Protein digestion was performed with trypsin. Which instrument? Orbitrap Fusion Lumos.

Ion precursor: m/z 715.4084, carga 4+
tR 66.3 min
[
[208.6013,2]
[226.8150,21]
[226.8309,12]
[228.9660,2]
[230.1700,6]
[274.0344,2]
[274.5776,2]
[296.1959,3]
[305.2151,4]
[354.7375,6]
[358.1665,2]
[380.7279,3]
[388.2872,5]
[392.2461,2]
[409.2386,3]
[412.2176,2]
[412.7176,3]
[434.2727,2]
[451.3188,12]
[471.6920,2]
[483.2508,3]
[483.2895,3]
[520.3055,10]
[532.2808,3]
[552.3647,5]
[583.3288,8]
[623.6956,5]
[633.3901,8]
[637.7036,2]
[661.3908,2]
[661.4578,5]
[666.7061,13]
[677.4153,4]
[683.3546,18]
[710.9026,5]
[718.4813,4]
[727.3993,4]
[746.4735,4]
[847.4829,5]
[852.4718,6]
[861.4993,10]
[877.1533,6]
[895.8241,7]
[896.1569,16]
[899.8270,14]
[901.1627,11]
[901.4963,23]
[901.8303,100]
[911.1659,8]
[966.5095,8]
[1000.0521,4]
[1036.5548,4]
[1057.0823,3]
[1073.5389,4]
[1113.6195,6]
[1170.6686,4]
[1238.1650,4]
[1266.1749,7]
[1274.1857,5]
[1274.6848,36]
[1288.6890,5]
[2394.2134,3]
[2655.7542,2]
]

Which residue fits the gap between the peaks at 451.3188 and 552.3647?
Between the peaks lies a gap of 101.0459, matching threonine (T), for which the residue mass is 101.0477.

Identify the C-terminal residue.
Lysine (K)

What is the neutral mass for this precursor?
2857.604 Da, the result of (m/z minus 1.00728) times 4.

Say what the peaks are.
305.22 = intact tag; 354.74 = y3++; 392.25 = b1; 451.32 = y1; 483.29 = y5++; 520.31 = b2; 552.36 = y2; 583.33 = y7++; 623.70 = y11+++; 633.39 = b3; 666.71 = y12+++; 710.90 = precursor-H2O++++; 718.48 = a4; 746.47 = b4; 847.48 = b10++; 861.50 = b5; 1057.08 = y13++; 1113.62 = y14++

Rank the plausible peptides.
{"(tmtpro)-SQILDEAK(tmtpro)AEAEQERTK(tmtpro)": 0.99}

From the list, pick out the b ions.
b1, b2, b3, b4, b5 and b10.

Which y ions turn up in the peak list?
y1, y2, y3, y5, y7, y11, y12, y13 and y14.